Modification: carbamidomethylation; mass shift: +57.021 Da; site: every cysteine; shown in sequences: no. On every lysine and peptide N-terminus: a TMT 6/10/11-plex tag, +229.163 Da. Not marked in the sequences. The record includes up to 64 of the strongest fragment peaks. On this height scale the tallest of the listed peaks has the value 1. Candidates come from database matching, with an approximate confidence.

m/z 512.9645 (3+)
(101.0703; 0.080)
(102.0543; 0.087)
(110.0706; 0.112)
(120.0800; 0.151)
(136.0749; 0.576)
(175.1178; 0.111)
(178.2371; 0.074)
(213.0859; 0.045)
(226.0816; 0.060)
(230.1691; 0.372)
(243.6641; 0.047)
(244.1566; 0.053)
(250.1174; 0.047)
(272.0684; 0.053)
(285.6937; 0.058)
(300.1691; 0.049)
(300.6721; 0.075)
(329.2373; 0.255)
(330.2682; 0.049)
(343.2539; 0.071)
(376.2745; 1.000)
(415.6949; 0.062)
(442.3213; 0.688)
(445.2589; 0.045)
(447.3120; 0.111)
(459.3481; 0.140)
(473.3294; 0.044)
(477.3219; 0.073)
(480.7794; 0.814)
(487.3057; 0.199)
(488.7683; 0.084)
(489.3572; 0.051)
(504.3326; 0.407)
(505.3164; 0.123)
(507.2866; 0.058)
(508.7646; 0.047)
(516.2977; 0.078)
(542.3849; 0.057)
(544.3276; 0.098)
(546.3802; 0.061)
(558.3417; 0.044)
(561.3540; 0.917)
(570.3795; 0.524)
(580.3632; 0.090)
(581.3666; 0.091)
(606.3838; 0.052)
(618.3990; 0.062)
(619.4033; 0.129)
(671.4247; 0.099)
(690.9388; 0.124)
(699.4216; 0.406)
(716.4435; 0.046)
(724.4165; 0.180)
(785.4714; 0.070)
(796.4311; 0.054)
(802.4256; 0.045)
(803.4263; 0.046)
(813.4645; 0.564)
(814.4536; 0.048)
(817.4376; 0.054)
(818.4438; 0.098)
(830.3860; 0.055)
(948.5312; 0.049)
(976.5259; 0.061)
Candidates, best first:
#1 VLQENYGQK - secure, 99%
Chemical formula: C63[13C]8H115N15[15N]2O20
Calculated mass: 1535.8713 Da
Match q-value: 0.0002
Source protein: Farnesyl pyrophosphate synthase (FDPS, A0ABI7WY04)
Location: 471-479
Species: Felis catus
Precursor neutral mass: 1535.872 Da
Order taken from the database: none
Fragment ions: 376.27 y1+, 504.33 y2+, 561.35 y3+, 724.42 y4+, 329.24 b1+, 442.32 b2+, 570.38 b3+, 699.42 b4+, 813.46 b5+, 976.53 b6+, 487.31 y2-NH3+, 244.16 y2-NH3++, 544.33 y3-NH3+, 796.43 b5-NH3+, 542.38 a3+, 671.42 a4+, 785.47 a5+, 948.53 a6+, 507.29 precursor-NH3+++, 101.07 Q immonium, 102.05 E immonium, 136.07 Y immonium, 230.17 whole tag

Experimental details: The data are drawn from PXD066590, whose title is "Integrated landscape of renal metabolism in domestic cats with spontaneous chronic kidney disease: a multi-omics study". This one is from Felis catus. Experimental condition: material: kidney cortex. The proteins were cleaved with trypsin. Run on Orbitrap Fusion Lumos.